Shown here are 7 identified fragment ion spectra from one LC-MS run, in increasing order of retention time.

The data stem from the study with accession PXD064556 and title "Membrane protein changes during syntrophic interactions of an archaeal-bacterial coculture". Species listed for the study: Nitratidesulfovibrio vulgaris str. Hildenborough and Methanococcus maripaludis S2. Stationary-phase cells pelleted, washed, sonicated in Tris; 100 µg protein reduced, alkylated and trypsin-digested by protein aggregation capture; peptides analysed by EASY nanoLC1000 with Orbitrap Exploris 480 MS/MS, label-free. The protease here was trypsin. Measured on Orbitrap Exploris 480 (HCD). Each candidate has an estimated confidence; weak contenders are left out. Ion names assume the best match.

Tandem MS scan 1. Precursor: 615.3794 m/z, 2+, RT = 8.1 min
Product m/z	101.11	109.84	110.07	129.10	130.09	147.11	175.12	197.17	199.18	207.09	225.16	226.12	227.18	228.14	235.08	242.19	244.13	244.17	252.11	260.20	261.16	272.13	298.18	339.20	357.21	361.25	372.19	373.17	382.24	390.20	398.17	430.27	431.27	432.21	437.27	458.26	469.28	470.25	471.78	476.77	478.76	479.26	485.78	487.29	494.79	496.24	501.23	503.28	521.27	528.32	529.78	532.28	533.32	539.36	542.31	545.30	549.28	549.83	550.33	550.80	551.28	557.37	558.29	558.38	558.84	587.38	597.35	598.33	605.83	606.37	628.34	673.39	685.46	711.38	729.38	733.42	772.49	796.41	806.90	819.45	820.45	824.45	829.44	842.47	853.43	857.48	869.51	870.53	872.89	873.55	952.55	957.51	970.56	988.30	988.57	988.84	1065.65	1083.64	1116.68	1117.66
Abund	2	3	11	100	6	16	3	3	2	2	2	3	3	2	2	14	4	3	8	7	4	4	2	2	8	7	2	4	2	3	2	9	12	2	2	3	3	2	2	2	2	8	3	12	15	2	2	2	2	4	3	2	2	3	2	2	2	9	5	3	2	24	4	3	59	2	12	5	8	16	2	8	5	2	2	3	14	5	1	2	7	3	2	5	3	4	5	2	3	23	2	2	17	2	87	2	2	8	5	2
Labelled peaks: 147.11 = y1 +K, 260.20 = y2 +L, 361.25 = y3 +T, 557.37 = y5 +PV, 685.46 = y6 +K, 772.49 = y7 +S, 873.55 = y8 +T, 437.27 = y8^2, 988.57 = y9 +D, 494.79 = y9^2, 558.84 = y10^2 +K, 242.19 = b2 +IK, 357.21 = b3 +D, 458.26 = b4 +T, 545.30 = b5 +S, 673.39 = b6 +K, 869.51 = b8 +PV, 970.56 = b9 +T, 485.78 = b9^2, 1083.64 = b10 +L, 129.10 = y1-H2O, 130.09 = y1-NH3, 539.36 = y5-H2O, 549.83 = y10-H2O^2, 550.33 = y10-NH3^2, 225.16 = b2-NH3, 339.20 = b3-H2O, 952.55 = b9-H2O, 476.77 = b9-H2O^2, 533.32 = b10-H2O^2, 430.27 = a4, 606.37 = p-H2O^2, 244.13 = KD internal, 298.18 = PVT internal, 432.21 = KDTS internal, 101.11 = imm(K)
Likeliest peptide: IKDTSKPVTLK (prob. 99%)
Calculated mass: 1228.7391 Da | Bond coverage: 9 of 10 | Taxon: Methanococcus maripaludis | Residues whose order the peaks leave open: P7-V8

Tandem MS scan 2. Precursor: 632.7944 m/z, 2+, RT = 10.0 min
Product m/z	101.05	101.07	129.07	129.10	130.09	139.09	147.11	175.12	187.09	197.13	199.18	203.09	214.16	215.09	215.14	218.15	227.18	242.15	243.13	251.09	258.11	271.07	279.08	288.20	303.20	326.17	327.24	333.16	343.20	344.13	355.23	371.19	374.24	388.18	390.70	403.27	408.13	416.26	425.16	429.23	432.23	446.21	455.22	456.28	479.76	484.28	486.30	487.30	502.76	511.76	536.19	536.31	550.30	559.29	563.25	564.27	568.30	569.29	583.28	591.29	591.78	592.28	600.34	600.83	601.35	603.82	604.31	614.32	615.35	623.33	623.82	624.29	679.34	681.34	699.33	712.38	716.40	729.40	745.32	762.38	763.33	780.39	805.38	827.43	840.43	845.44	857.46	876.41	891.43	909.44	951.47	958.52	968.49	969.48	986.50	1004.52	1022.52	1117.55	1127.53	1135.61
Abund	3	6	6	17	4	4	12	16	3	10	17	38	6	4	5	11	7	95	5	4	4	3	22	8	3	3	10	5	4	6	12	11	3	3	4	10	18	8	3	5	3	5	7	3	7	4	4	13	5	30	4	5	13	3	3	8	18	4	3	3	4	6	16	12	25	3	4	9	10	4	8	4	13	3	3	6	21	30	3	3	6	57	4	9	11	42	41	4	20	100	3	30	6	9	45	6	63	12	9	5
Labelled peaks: 175.12 = y1 +R, 288.20 = y2 +I, 416.26 = y3 +Q, 487.30 = y4 +A, 601.35 = y5 +N, 729.40 = y6 +Q, 857.46 = y7 +Q, 429.23 = y7^2, 986.50 = y8 +E, 1117.55 = y9 +M, 279.08 = b2 +M[Oxidation]M, 408.13 = b3 +E, 536.19 = b4 +Q, 712.38 = y6-NH3, 840.43 = y7-NH3, 968.49 = y8-H2O, 969.48 = y8-NH3, 215.09 = b2-CH4SO, 344.13 = b3-CH4SO, 251.09 = a2, 101.07 = imm(Q)
Likeliest peptide: M[Oxidation]MEQQNAQIR (prob. 95%)
Calculated mass: 1263.5700 Da | Bond coverage: 9 of 9 | Taxon: Methanococcus maripaludis | Residues whose order the peaks leave open: none
Likely co-fragmented peptide: GAIIETEM[Oxidation]GKAK [z=2] - 129.07 = b2, 147.11 = y1, 218.15 = y2, 242.15 = b3, 355.23 = b4, 403.27 = y4, 484.28 = b5, 550.30 = y5, 679.34 = y6, 780.39 = y7, 909.44 = y8, 1022.52 = y9, 1135.61 = y10

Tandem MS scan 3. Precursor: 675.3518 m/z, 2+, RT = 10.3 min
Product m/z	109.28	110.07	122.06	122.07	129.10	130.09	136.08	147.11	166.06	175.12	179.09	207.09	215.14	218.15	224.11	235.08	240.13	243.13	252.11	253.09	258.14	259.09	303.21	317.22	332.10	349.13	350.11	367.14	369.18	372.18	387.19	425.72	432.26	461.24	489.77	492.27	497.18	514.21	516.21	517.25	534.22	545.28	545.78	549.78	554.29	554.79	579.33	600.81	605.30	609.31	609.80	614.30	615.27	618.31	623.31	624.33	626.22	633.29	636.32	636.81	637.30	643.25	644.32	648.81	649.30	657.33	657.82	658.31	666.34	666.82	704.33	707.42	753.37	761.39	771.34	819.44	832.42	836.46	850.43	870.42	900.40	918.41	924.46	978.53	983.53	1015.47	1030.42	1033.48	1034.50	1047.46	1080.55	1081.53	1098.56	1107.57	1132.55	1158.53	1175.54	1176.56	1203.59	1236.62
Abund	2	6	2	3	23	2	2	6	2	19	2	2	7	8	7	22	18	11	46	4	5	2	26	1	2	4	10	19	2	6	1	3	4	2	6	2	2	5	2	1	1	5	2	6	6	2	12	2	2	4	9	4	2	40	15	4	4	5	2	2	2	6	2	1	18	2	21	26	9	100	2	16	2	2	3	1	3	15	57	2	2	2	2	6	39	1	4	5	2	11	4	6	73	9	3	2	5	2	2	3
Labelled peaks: 147.11 = y1 +K, 218.15 = y2 +A, 317.22 = y3 +V, 624.33 = y6 +GSY, 753.37 = y7 +E, 850.43 = y8 +P, 425.72 = y8^2, 978.53 = y9 +K, 489.77 = y9^2, 1107.57 = y10 +E, 554.29 = y10^2, 1236.62 = y11 +E, 243.13 = b2 +IE, 372.18 = b3 +E, 870.42 = b8, 1033.48 = b9 +Y, 517.25 = b9^2, 1132.55 = b10 +V, 1203.59 = b11 +A, 129.10 = y1-H2O, 130.09 = y1-NH3, 832.42 = y8-H2O, 545.28 = y10-H2O^2, 545.78 = y10-NH3^2, 609.80 = y11-H2O^2, 1015.47 = b9-H2O, 215.14 = a2, 369.18 = EEK-H2O internal, 387.19 = EEK internal, 534.22 = PEGSY internal, 633.29 = PEGSYV internal, 136.08 = imm(Y)
Likeliest peptide: IEEKPEGSYVAK (prob. 99%)
Calculated mass: 1348.6874 Da | Bond coverage: 10 of 11 | Taxon: Methanococcus maripaludis | Residues whose order the peaks leave open: G7-S8
Likely co-fragmented peptide: NHDFEKFEKR [z=2] - 175.12 = y1, 252.11 = b2, 303.21 = y2, 367.14 = b3, 432.26 = y3, 514.21 = b4, 579.33 = y4, 643.25 = b5, 707.42 = y5, 771.34 = b6, 836.46 = y6, 918.41 = b7, 983.53 = y7, 1047.46 = b8, 1098.56 = y8, 1175.54 = b9

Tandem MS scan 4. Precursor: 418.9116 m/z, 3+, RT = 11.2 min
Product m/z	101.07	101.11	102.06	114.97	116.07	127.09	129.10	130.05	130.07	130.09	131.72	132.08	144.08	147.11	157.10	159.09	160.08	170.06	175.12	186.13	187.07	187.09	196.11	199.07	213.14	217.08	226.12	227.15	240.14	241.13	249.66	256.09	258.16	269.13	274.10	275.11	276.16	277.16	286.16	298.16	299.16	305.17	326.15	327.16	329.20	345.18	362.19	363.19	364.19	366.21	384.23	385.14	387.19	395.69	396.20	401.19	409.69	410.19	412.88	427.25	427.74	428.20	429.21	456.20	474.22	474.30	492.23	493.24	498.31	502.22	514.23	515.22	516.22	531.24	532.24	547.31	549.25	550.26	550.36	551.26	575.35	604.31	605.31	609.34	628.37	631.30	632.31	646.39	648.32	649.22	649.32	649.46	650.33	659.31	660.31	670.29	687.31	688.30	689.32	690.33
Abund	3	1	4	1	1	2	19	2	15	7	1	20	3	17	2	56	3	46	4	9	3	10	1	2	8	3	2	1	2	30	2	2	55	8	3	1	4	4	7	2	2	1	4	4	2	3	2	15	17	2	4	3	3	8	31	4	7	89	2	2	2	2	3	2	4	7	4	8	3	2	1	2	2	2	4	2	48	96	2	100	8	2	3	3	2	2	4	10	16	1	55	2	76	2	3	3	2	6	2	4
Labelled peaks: 175.12 = y1 +R, 474.30 = y4 +SIV, 575.35 = y5 +T, 646.39 = y6 +A, 384.23 = b4, 609.34 = b6 +PQ, 305.17 = b6^2, 628.37 = y6-H2O, 427.25 = y8-H2O^2, 427.74 = y8-NH3^2, 366.21 = b4-H2O, 101.11 = a1, 101.07 = imm(Q)
Likeliest peptide: KAPSPQATSIVR (prob. 90%)
Calculated mass: 1253.7092 Da | Bond coverage: 5 of 11 | Taxon: Methanococcus maripaludis | Residues whose order the peaks leave open: K1-S4, P5-Q6, S9-V11

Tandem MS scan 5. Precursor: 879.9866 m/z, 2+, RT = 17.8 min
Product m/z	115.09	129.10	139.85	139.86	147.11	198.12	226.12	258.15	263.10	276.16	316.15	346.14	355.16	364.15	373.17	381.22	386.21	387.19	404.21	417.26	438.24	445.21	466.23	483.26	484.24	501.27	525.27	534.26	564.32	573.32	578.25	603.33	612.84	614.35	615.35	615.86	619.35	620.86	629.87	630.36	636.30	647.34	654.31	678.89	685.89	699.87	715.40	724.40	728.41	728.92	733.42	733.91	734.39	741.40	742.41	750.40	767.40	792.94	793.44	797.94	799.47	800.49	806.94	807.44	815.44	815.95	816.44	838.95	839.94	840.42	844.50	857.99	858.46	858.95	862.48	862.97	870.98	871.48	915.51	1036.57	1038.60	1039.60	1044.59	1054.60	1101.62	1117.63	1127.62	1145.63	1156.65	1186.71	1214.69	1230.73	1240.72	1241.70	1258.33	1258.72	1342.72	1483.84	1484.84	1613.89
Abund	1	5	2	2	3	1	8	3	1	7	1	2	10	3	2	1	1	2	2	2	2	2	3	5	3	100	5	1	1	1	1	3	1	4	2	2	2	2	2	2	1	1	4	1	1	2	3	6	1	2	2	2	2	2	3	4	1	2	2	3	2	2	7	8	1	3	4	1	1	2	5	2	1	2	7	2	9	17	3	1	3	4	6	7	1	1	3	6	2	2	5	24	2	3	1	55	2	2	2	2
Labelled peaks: 147.11 = y1 +K, 276.16 = y2 +E, 404.21 = y3 +Q, 501.27 = y4 +P, 614.35 = y5 +I, 715.40 = y6 +T, 1156.65 = y10, 1342.72 = y12 +GE, 417.26 = b3 +FLR, 603.33 = b5 +GE, 844.50 = b7 +LK, 1044.59 = b9 +AE, 1145.63 = b10 +T, 573.32 = b10^2, 1258.72 = b11 +I, 629.87 = b11^2, 1483.84 = b13 +PQ, 742.41 = b13^2, 806.94 = b14^2 +E, 129.10 = y1-H2O, 258.15 = y2-H2O, 386.21 = y3-H2O, 387.19 = y3-NH3, 483.26 = y4-H2O, 484.24 = y4-NH3, 741.40 = y13-NH3^2, 1127.62 = b10-H2O, 564.32 = b10-H2O^2, 1240.72 = b11-H2O, 1241.70 = b11-NH3, 620.86 = b11-H2O^2, 733.42 = b13-H2O^2, 733.91 = b13-NH3^2, 797.94 = b14-H2O^2, 1117.63 = a10, 1230.73 = a11, 870.98 = p-H2O^2, 871.48 = p-NH3^2, 198.12 = PQ-CO internal, 226.12 = PQ internal, 355.16 = PQE internal, 807.44 = b14^2 isotope, 1484.84 = b13 isotope
Likeliest peptide: FLRGELKAETIPQEK (prob. 90%)
Calculated mass: 1757.9676 Da | Bond coverage: 9 of 14 | Taxon: Methanococcus maripaludis | Residues whose order the peaks leave open: F1-R3, G4-E5, L6-K7, A8-E9

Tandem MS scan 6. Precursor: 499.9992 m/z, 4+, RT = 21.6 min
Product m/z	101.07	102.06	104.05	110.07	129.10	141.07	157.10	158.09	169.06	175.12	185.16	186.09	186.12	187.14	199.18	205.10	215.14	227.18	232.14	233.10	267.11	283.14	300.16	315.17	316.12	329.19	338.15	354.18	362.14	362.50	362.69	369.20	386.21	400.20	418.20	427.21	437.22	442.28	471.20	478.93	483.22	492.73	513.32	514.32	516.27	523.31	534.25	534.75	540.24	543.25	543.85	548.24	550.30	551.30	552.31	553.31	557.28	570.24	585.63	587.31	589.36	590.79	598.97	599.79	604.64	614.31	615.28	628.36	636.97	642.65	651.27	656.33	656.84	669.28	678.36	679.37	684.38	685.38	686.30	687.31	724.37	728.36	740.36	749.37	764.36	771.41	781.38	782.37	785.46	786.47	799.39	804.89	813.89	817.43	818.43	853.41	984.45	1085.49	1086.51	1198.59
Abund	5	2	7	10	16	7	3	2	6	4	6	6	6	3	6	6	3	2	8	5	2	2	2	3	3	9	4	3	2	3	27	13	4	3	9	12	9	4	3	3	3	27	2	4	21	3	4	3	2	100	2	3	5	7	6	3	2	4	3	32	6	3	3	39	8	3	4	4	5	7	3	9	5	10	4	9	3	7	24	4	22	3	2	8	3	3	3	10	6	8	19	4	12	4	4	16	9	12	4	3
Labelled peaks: 175.12 = y1 +R, 232.14 = y2 +G, 369.20 = y3 +H, 516.27 = y4 +F, 587.31 = y5 +A, 724.37 = y6 +H, 362.69 = y6^2, 853.41 = y7 +E, 427.21 = y7^2, 984.45 = y8 +M, 492.73 = y8^2, 1085.49 = y9 +T, 543.25 = y9^2, 362.50 = y9^3, 1198.59 = y10 +I, 599.79 = y10^2, 749.37 = y13^2 +GEI, 813.89 = y14^2 +E, 585.63 = y15^3 +K, 604.64 = y16^3 +G, 642.65 = y17^3 +N, 186.09 = b2 +AN, 799.39 = b8, 400.20 = b8^2, 418.20 = y7-H2O^2, 534.25 = y9-H2O^2, 534.75 = y9-NH3^2, 590.79 = y10-H2O^2, 740.36 = y13-H2O^2, 804.89 = y14-H2O^2, 169.06 = b2-NH3, 354.18 = b4-NH3, 483.22 = b5-NH3, 540.24 = b6-NH3, 669.28 = b7-NH3, 781.38 = b8-H2O, 782.37 = b8-NH3, 158.09 = a2, 186.12 = GK internal, 187.14 = IT-CO internal, 199.18 = II-CO internal, 205.10 = TM-CO internal, 215.14 = IT internal, 227.18 = II internal, 233.10 = TM internal, 267.11 = EH internal, 300.16 = GEI internal, 315.17 = GKE internal, 316.12 = EGE internal, 338.15 = EHA internal, 362.14 = TME internal, 102.06 = imm(E), 104.05 = imm(M), 110.07 = imm(H)
Likeliest peptide: ANGKEGEIITMEHAFHGR (prob. 99%)
Calculated mass: 1995.9585 Da | Bond coverage: 15 of 17 | Taxon: Methanococcus maripaludis | Residues whose order the peaks leave open: G6-I8

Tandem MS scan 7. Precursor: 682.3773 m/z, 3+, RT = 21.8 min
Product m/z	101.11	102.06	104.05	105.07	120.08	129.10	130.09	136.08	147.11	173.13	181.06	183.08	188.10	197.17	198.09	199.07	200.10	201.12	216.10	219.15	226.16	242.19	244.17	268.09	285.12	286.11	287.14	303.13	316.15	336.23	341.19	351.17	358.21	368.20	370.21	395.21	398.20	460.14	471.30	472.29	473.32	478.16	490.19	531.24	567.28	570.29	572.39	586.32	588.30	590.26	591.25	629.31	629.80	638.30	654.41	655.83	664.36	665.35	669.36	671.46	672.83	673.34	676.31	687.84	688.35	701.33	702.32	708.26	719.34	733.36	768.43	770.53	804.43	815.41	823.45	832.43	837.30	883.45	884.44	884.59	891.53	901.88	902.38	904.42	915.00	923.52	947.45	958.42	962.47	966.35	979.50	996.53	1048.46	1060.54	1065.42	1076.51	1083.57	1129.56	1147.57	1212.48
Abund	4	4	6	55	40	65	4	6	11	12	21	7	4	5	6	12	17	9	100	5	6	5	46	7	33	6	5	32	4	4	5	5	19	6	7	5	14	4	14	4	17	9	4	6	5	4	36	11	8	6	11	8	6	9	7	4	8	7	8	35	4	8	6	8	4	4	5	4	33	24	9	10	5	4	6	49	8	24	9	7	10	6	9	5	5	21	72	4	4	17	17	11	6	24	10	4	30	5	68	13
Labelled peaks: 147.11 = y1 +K, 473.32 = y4 +GLR, 572.39 = y5 +V, 671.46 = y6 +V, 336.23 = y6^2, 770.53 = y7 +V, 823.45 = y15^2, 923.52 = y17^2 +SL, 200.10 = b2 +AQ, 287.14 = b3 +S, 904.42 = b8, 638.30 = b12^2, 687.84 = b13^2 +V, 129.10 = y1-H2O, 130.09 = y1-NH3, 915.00 = y17-NH3^2, 183.08 = b2-NH3, 101.11 = imm(K), 104.05 = imm(M)
Likeliest peptide: AQSLNM[Oxidation]KDSGLNVVVGLRK (prob. 99%)
Calculated mass: 2044.1099 Da | Bond coverage: 9 of 18 | Taxon: Methanococcus maripaludis | Residues whose order the peaks leave open: A1-Q2, N5-D8, S9-N12, G16-R18
Likely co-fragmented peptide: SQSIDVM[Oxidation]DLNPK [z=2] - 216.10 = b2, 244.17 = y2, 303.13 = b3, 358.21 = y3, 471.30 = y4, 531.24 = b5, 586.32 = y5, 733.36 = y6, 832.43 = y7, 947.45 = y8, 1060.54 = y9, 1147.57 = y10